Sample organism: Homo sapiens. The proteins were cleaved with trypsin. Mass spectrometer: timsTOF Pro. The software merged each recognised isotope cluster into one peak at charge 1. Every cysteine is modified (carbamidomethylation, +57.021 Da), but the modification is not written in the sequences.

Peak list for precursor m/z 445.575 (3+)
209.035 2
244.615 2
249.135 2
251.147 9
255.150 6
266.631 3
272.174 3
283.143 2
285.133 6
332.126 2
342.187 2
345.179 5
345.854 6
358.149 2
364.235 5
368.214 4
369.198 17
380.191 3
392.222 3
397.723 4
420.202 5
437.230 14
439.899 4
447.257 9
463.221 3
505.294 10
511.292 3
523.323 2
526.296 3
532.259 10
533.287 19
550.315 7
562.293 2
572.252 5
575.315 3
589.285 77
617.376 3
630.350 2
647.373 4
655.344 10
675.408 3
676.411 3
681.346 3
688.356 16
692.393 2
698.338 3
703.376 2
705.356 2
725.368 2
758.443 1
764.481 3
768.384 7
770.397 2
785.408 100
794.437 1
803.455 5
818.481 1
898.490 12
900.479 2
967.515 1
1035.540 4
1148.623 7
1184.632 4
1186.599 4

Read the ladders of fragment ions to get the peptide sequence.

A precursor at m/z 445.575 with charge 3+ means a neutral mass of 1333.703 Da.

Take water plus a proton (19.018) as the start and read the y series from the C-terminus:
y 369.198: +350.180 = an unread stretch
y 532.259: +163.061 = Y
y 589.285: +57.026 = G
y 688.356: +99.071 = V
y 785.408: +97.052 = P
y 898.490: +113.082 = L/I
y 1035.540: +137.050 = H
y 1148.623: +113.083 = L/I
Last y ion to whole peptide (MH+): 186.09 = W

b ladder, read from the N-terminal end, beginning with a proton (1.007):
b 437.230: +436.223 = an unread stretch
b 550.315: +113.085 = L/I
b 647.373: +97.058 = P
b 803.455: +156.082 = tentatively R, or G + V, order unknown

Together the steps give WLHLPVGY(350.180 Da), with each open stretch written as its mass. L stands for leucine or isoleucine, which have the same mass.

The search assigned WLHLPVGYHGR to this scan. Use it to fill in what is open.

HGR weighs 350.181, for the gap of 350.180.
Its calculated mass is 1333.704 Da, and the precursor gives 1333.703.

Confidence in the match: confident
Fragment ions: 785.408 y7, 589.285 y5, 369.198 y3, 688.356 y6, 437.230 b3, 898.490 y8, 532.259 y4, 1148.623 y10, 550.315 b4, 768.384 y7-NH3, 345.854 y9 3+, 803.455 b7, 572.252 y5-NH3, 364.235 internal LHL, 1035.540 y9, 647.373 b5, 439.899 precursor-NH3 3+, 272.174 a2, 266.631 y4 2+, 358.149 internal GYH